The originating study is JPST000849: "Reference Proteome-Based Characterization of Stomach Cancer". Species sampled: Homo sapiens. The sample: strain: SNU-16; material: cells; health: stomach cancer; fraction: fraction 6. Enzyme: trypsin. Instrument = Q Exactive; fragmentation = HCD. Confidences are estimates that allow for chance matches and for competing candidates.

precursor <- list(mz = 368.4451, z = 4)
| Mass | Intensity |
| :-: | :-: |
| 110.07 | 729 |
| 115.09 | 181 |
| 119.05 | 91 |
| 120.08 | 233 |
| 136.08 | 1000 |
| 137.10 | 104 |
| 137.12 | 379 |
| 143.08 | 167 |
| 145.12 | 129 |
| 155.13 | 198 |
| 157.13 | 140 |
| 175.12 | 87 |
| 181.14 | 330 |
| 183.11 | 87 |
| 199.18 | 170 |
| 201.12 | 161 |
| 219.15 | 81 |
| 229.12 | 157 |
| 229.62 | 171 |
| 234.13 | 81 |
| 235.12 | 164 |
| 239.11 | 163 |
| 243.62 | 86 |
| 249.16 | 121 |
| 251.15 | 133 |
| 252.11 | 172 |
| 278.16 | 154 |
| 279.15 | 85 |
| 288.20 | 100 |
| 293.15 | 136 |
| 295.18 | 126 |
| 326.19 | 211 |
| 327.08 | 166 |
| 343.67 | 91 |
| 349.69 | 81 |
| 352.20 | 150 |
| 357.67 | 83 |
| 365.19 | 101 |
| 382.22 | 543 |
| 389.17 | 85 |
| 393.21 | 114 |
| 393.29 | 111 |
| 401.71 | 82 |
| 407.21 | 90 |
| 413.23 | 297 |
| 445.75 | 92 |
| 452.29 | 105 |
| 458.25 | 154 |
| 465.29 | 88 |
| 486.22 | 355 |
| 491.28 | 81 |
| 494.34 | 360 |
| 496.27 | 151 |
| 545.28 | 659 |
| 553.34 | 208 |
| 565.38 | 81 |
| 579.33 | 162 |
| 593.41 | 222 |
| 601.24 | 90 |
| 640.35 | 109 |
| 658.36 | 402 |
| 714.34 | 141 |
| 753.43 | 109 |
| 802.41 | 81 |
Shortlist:
* LDPHNHVLYSNR[Label:13C(6)] 99%
Formula: C58[13C]6H97N21O19
Theoretical neutral mass: 1469.7471 Da
Precursor error: +2.9 ppm
Intensity explained: 44%
Protein: Stress-induced-phosphoprotein 1 (STIP1, P31948)
Residues whose order the peaks leave open: L1-D2, P3-H6
Fragment matches: {"110.07": "imm(H)", "136.08": "imm(Y)", "181.14": "y1", "201.12": "a2", "229.12": "b2", "278.16": "y2-NH3", "295.18": "y2", "357.67": "b6++", "365.19": "y3-NH3", "382.22": "y3", "389.17": "internal HNH", "407.21": "b7++", "486.22": "internal PHNH", "545.28": "y4", "640.35": "y5-H2O", "658.36": "y5", "714.34": "b6"}